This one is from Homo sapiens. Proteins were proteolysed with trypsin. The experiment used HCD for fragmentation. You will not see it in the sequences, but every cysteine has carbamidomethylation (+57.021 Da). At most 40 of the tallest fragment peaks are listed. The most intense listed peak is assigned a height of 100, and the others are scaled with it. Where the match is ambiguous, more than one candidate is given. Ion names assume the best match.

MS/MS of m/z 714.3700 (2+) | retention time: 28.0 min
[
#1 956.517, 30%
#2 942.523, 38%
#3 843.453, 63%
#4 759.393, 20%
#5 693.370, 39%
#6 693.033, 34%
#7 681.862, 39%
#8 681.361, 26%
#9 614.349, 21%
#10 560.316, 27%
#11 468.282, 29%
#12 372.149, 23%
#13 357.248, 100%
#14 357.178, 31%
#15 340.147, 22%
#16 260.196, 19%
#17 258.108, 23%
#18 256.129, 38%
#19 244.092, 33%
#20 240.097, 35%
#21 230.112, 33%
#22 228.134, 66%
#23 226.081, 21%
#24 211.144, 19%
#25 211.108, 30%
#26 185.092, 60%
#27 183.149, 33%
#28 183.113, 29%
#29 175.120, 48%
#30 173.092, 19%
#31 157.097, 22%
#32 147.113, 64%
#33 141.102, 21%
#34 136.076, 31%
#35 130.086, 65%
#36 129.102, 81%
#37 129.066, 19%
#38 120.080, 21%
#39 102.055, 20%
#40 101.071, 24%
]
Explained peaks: [(101.071, "Imm-Q"), (102.055, "Imm-E"), (129.102, "y1-H2O"), (130.086, "y1-NH3"), (147.113, "y1"), (211.108, "b2-NH3"), (228.134, "b2"), (260.196, "y2"), (340.147, "b3-NH3"), (357.178, "b3"), (357.248, "y3"), (468.282, "y4-NH3"), (614.349, "y5"), (843.453, "y7"), (942.523, "y8")]
Matches:
1) LNEQ[Deamidated]VTQEQPLK	0.95
Modifications: deamidation on Q4
Chemical formula: C61H102N16O23
Calculated monoisotopic mass: 1426.7304 Da
Protein: Protein RRP5 homolog (PDCD11, Q14690)
Residues the ladder does not order: L1-N2, T6-Q7, E8-Q9